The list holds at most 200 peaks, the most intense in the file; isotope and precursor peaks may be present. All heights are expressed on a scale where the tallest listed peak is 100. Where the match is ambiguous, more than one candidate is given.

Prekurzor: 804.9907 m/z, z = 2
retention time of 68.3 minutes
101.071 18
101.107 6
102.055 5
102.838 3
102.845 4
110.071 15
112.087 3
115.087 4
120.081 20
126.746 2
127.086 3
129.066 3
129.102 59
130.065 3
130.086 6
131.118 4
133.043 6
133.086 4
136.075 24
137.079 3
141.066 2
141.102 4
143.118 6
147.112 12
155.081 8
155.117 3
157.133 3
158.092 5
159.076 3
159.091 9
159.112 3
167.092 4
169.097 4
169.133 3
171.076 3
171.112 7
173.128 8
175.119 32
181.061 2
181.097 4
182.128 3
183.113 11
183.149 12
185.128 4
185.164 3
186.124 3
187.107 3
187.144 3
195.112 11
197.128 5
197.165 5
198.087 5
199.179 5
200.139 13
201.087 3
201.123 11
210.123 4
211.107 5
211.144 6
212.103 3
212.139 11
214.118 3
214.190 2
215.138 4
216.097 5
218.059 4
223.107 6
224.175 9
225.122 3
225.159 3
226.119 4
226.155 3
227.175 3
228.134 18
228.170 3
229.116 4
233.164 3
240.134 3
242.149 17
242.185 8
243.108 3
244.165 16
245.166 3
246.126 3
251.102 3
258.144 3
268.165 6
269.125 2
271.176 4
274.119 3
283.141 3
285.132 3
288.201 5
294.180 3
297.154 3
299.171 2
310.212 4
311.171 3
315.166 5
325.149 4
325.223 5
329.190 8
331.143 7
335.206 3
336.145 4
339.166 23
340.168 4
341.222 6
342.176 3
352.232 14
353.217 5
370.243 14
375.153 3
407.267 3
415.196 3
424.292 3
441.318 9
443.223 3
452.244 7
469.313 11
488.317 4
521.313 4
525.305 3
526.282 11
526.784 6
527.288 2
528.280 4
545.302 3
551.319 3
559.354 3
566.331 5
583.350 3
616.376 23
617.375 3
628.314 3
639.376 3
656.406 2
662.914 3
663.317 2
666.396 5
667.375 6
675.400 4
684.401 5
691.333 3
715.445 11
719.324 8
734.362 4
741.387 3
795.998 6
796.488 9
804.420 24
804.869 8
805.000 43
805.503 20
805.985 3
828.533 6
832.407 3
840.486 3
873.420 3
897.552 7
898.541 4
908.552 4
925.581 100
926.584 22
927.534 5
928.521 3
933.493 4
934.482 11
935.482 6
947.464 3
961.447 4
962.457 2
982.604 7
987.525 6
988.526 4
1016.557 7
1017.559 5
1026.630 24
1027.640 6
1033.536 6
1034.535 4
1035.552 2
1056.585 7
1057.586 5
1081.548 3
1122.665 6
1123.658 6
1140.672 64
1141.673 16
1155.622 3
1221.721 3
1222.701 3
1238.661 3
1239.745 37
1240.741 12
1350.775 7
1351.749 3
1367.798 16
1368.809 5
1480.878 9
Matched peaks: [(175.119, "y1"), (288.201, "y2"), (488.317, "y4"), (559.354, "y5"), (616.376, "y6"), (715.445, "y7"), (828.533, "y8"), (925.581, "y9"), (1026.630, "y10"), (1140.672, "y11"), (1239.745, "y12"), (1367.798, "y13"), (1480.878, "y14"), (242.185, "b2"), (370.243, "b3"), (469.313, "b4"), (583.350, "b5"), (684.401, "b6"), (158.092, "y1-NH3"), (271.176, "y2-NH3"), (908.552, "y9-NH3"), (1122.665, "y11-H2O"), (1221.721, "y12-H2O"), (1350.775, "y13-NH3"), (675.400, "y13-H2O++"), (224.175, "b2-H2O"), (225.159, "b2-NH3"), (352.232, "b3-H2O"), (353.217, "b3-NH3"), (566.331, "b5-NH3"), (666.396, "b6-H2O"), (667.375, "b6-NH3"), (101.107, "a1"), (214.190, "a2"), (441.318, "a4"), (656.406, "a6"), (129.066, "int. GA"), (141.066, "int. AS-H2O"), (159.076, "int. AS"), (173.128, "int. SL-CO"), (183.113, "int. SL-H2O"), (183.149, "int. PL-CO"), (186.124, "int. VN-CO"), (198.087, "int. NT-H2O"), (199.179, "int. LL-CO"), (200.139, "int. QV-CO"), (201.123, "int. SL"), (211.144, "int. PL"), (214.118, "int. VN"), (216.097, "int. NT"), (227.175, "int. LL"), (228.134, "int. QV"), (242.149, "int. LQ"), (297.154, "int. VNT-H2O"), (310.212, "int. PLV"), (315.166, "int. VNT"), (342.176, "int. QVN"), (443.223, "int. QVNT"), (525.305, "int. PLVGAS"), (101.071, "imm(Q)"), (112.087, "imm(R-NH3)"), (617.375, "y6 13C"), (926.584, "y9 13C"), (1027.640, "y10 13C"), (1123.658, "y11-H2O 13C"), (1141.673, "y11 13C"), (1240.741, "y12 13C"), (1368.809, "y13 13C")]
Best hit: KLQVNTPLVGASLLR
Reliability: firm, 99%
Modified residues: none
Formula: C72H129N21O20
Theoretical neutral mass: 1607.9723 Da
Explained intensity: 48%
Bonds covered: 13 of 14
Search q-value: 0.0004
Source protein: BPI fold-containing family A member 1 (BPIFA1, Q9NP55)
Species: Homo sapiens

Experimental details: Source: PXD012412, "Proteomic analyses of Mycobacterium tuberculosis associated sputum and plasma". Species listed for the study: Mycobacterium tuberculosis and Homo sapiens. Sample conditions: extract: FASP tryptic digest. Proteolysis was carried out with trypsin. The instrument in this experiment was Q Exactive; ions were fragmented by HCD.